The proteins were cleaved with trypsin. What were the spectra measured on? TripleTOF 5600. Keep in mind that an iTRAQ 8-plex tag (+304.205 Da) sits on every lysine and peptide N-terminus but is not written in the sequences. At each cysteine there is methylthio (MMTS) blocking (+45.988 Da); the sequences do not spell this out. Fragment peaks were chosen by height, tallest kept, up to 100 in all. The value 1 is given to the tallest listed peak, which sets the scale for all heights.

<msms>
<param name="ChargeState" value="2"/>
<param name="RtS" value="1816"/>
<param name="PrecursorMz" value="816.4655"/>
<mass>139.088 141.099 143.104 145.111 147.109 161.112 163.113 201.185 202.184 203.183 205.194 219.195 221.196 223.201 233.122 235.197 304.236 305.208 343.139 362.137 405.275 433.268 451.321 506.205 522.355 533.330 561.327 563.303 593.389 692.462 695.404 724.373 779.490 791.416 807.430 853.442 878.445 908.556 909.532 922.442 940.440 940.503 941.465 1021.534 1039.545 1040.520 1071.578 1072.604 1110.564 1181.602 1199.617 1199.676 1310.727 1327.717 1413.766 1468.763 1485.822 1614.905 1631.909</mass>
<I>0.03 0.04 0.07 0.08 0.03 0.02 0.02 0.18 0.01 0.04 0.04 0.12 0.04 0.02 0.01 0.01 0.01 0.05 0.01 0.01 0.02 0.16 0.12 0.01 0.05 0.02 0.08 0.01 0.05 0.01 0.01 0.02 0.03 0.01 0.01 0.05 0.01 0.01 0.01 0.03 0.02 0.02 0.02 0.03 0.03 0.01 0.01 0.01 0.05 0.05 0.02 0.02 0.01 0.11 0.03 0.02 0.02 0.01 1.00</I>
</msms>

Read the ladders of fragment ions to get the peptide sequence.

Neutral mass 1630.916 Da (precursor m/z 816.4655, 2+).

The y series is read from the C-terminus and starts from water plus a proton (19.018):
y1 451.321: +432.303 = K(+304.21)
y2 522.355: +71.034 = A
y3 593.389: +71.034 = A
y4 692.462: +99.073 = V
y5 779.490: +87.028 = S
y7 1071.578: +292.088 = possibly E + Y
Mass difference, last y ion to MH+: 560.35 = a gap, left open

The b series goes from the N-terminus, and its starting value is a proton (1.007):
b1 433.268: +432.261 = Q with the terminal +304.21
b2 561.327: +128.059 = Q
b4 853.442: +292.115 = possibly E + Y
b6 1039.545: +186.103 = possibly S + V
b7 1110.564: +71.019 = A
b8 1181.602: +71.038 = A
Step from the last b ion to MH+ less water: 432.31 = K(+304.21)

Putting the steps together: QQ<gap 292.115>SVAAK. This is not a full sequence.

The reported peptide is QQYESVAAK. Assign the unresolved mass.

292.115 = YE (calculated 292.106)
Its calculated mass is 1630.914 Da, and the precursor gives 1630.916.

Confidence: confident
Fragment annotation: [(405.275, "a(1)"), (433.268, "b(1)"), (451.321, "y(1)"), (522.355, "y(2)"), (533.330, "a(2)"), (561.327, "b(2)"), (593.389, "y(3)"), (692.462, "y(4)"), (779.490, "y(5)"), (853.442, "b(4)"), (922.442, "b(5)-H2O"), (1021.534, "b(6)-H2O"), (1039.545, "b(6)"), (1071.578, "y(7)"), (1110.564, "b(7)"), (1181.602, "b(8)"), (1199.676, "y(8)"), (1631.909, "p")]